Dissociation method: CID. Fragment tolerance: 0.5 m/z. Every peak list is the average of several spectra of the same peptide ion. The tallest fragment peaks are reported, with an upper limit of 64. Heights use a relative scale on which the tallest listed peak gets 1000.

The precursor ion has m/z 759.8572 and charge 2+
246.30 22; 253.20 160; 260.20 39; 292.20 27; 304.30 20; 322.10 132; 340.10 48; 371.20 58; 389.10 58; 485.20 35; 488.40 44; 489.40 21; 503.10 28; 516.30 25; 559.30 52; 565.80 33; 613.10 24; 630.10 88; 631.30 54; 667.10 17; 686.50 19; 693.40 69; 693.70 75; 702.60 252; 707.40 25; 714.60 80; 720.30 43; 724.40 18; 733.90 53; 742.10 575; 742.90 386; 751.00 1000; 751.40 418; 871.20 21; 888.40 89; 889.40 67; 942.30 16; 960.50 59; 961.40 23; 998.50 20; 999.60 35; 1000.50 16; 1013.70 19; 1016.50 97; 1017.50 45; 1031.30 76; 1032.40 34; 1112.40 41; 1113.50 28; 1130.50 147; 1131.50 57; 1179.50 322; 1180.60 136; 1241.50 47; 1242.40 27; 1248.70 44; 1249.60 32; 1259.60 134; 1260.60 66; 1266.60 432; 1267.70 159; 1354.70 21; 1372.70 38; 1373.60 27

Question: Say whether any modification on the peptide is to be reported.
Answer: The answer is no.

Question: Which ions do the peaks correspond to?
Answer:
260.20  y2
389.10  y3
488.40  y4
559.30  y5
888.40  y8
1016.50  y9
1179.50  y10
1266.60  y11
702.60  y12^2+
253.20  b2
340.10  b3
503.10  b4
960.50  b8
1031.30  b9
1130.50  b10
1259.60  b11
1372.70  b12
998.50  y9-H2O
999.60  y9-NH3
1248.70  y11-H2O
322.10  b3-H2O
485.20  b4-H2O
871.20  b7-H2O
942.30  b8-H2O
1112.40  b10-H2O
1241.50  b11-H2O
1354.70  b12-H2O
630.10  y6 or b11^2+
751.00  parent-H2O^2+
961.40  b8 isotope
1000.50  y9-NH3 isotope
1017.50  y9 isotope
1032.40  b9 isotope
1131.50  b10 isotope
1180.60  y10 isotope
1260.60  b11 isotope
1267.70  y11 isotope
1373.60  b12 isotope

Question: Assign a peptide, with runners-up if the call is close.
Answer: DHSYQEEAAVELK
Confidence: 0.99
Other contenders: none close

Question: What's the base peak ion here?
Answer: Identity of m/z 751.00: parent-H2O^2+ - the whole peptide after loss of water.